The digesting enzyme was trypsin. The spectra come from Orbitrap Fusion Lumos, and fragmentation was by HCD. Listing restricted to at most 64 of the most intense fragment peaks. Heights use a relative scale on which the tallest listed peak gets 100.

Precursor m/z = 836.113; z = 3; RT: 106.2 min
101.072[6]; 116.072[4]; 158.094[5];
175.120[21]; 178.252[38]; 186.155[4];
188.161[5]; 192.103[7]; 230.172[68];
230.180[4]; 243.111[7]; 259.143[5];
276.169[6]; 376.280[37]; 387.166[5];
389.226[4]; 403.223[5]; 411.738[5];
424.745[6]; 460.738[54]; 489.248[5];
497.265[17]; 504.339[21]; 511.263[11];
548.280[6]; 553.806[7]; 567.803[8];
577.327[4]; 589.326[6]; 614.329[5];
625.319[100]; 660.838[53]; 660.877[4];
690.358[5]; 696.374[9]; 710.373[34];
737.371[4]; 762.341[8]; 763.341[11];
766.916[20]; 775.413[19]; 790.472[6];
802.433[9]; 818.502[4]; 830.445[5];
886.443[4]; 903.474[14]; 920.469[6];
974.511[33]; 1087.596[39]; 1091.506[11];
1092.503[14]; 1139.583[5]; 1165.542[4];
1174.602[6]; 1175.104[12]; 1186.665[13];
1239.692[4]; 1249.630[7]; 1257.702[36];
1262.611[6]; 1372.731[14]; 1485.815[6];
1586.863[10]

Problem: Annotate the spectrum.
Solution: 175.120 -> y1 +R; 276.169 -> y2 +T; 775.413 -> y7; 903.474 -> y8 +Q; 974.511 -> y9 +A; 1087.596 -> y10 +L; 1186.665 -> y11 +V; 1257.702 -> y12 +A; 1372.731 -> y13 +D; 1485.815 -> y14 +L; 1586.863 -> y15 +T; 403.223 -> b5 2+; 920.469 -> b6 +D; 460.738 -> b6 2+; 511.263 -> b7 2+ +T; 567.803 -> b8 2+ +L; 1249.630 -> b9 +D; 625.319 -> b9 2+; 660.838 -> b10 2+ +A; 710.373 -> b11 2+ +V; 766.916 -> b12 2+ +L; 802.433 -> b13 2+ +A; 158.094 -> y1-NH3; 259.143 -> y2-NH3; 614.329 -> y5-NH3; 886.443 -> y8-NH3; 1239.692 -> y12-H2O; 830.445 -> parent-NH3 3+; 243.111 -> internal-NQ; 387.166 -> internal-QGSN; 101.072 -> imm. Q; 230.172 -> intact tag

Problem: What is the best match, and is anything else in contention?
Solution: [TMT6plex]-QGARYDTLDAVLAQGSNQITR (90%)

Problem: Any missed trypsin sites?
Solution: Yes, 1; the enzyme did not cut after R4.

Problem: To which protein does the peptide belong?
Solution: Glycine--tRNA ligase beta subunit (glyS, B8FUJ0), residues 543 to 563.

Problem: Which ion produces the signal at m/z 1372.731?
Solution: The peak at m/z 1372.731 comes from y13, that is, the last 13 residues (DAVLAQGSNQITR), charge 1+.